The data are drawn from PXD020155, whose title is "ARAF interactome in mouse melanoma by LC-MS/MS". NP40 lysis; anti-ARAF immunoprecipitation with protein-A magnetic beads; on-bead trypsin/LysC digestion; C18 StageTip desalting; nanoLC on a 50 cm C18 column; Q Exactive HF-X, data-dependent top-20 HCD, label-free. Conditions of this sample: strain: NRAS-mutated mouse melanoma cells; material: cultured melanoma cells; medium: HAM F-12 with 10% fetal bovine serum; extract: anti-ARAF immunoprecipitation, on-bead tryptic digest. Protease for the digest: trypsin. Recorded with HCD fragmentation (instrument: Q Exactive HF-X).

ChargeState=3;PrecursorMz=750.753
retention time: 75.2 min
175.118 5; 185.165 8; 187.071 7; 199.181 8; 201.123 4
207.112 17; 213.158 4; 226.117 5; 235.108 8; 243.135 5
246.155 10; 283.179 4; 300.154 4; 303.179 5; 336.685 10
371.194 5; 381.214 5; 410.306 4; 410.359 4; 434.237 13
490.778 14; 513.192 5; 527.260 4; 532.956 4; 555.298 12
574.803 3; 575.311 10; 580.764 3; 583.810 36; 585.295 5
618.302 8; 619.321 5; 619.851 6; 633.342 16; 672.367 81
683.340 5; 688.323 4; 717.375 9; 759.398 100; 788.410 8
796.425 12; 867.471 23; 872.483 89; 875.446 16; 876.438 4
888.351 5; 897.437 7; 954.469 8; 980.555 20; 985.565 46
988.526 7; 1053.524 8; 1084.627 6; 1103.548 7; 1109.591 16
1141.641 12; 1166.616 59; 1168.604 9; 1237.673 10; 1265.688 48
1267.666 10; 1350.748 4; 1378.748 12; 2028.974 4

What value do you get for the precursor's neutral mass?
2249.237 Da, from (m/z − 1.00728) × 3.

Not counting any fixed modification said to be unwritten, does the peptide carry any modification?
No, none to report.

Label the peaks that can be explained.
175.118 = y1, 185.165 = a2, 187.071 = internal-DA, 201.123 = internal-LS, 213.158 = b2, 226.117 = internal-PQ, 243.135 = internal-LE, 246.155 = y2, 300.154 = internal-DAL, 336.685 = y6^2, 371.194 = y7-H2O^2, 434.237 = b8^2, 490.778 = b9^2, 555.298 = b10^2, 574.803 = b11-H2O^2, 575.311 = y5, 583.810 = b11^2, 633.342 = b12^2, 672.367 = y6, 759.398 = y7, 796.425 = b7, 867.471 = b8, 872.483 = y8, 980.555 = b9, 985.565 = y9, 1084.627 = y10, 1109.591 = b10, 1141.641 = y11, 1166.616 = b11, 1265.688 = b12, 1378.748 = b13

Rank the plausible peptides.
#1 LVSRPQDALEGVILSPSLEAR (firm, 99%)
Probable second peptide in the scan: SFYDLSAVGLDGEK (2+, m/z 750.86): 235.108 = b2, 717.375 = y7, 788.410 = y8, 875.446 = y9, 988.526 = y10, 1053.524 = b10, 1103.548 = y11